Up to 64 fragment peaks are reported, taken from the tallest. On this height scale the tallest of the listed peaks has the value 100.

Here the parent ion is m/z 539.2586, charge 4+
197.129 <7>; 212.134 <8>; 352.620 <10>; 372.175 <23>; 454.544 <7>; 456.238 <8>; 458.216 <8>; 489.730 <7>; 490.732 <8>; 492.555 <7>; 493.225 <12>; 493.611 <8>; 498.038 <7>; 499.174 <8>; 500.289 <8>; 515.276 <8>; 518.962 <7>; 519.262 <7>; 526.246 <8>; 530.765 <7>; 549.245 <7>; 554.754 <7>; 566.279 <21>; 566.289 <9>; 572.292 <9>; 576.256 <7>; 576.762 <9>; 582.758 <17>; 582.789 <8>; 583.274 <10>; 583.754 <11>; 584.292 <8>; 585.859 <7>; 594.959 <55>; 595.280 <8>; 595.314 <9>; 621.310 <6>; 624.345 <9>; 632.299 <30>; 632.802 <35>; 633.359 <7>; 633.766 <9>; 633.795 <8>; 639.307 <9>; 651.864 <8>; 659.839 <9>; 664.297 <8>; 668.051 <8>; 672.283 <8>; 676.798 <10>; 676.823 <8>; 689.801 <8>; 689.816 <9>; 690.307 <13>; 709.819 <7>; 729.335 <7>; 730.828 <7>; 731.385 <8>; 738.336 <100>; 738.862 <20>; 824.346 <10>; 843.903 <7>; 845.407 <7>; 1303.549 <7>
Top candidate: ELEPPIPDVGEYHMDTRR
Probability: 0.90
Mods: none
Monoisotopic mass: 2153.0212 Da
Explained intensity: 44%
Backbone bonds with an ion: 8 of 17
Measured neutral mass: 2153.005 Da
Order not shown by the fragments: E1-E3, G10-E11, Y12-H13, M14-R18
Explained peaks: 372.175: b3; 489.730: y7^2+; 492.555: y12^3+; 566.279: b5; 582.758: y9^2+; 594.959: y15^3+; 632.299: y10^2+; 632.802: y10^2+ isotope; 689.816: y11^2+; 729.335: y12-H2O^2+; 738.336: y12^2+; 738.862: b13^2+

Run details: Origin (species): Candidatus Lokiarchaeum ossiferum. The digest was prepared with trypsin. MS instrument: timsTOF HT.